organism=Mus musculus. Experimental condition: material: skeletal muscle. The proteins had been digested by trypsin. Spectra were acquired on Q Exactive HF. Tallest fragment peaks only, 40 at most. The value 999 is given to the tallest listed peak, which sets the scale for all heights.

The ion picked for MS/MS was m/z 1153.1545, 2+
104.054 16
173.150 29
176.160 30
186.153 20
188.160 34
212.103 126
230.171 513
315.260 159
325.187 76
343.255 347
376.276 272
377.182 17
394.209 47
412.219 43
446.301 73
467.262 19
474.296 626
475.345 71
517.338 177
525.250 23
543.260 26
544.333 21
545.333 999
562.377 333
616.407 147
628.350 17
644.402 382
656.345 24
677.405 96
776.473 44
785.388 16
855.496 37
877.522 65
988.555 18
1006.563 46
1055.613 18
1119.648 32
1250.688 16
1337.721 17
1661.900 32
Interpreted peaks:
104.054: Imm-M
212.103: PN internal
230.171: intact tag
315.260: a1
325.187: PNL internal
343.255: b1
376.276: y1
412.219: PNLS internal
446.301: a2
474.296: b2
475.345: y2
517.338: a3
543.260: PNLSM internal
545.333: b3
562.377: y3
616.407: a4
644.402: b4
656.345: PNLSML internal
677.405: y4
776.473: y5
855.496: b6
877.522: y6
988.555: y7-H2O
1006.563: y7
1055.613: b8
1119.648: y8
1250.688: y9
1337.721: y10
1661.900: y13
Top hit: [+229.1629]-LMAVPNLSMLETVDSVK[+229.1629] - firm, 99%
Calculated monoisotopic mass: 2304.2839 Da; Mass error: +4.6 ppm; Explained intensity: 95%; Bonds covered: 15 of 16; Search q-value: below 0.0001; Protein: Pyridoxal phosphate homeostasis protein (Plpbp, Q9Z2Y8); Taxon: Mus musculus; Precursor neutral mass: 2304.294 Da; Order not fixed by the main ion series: P5-N6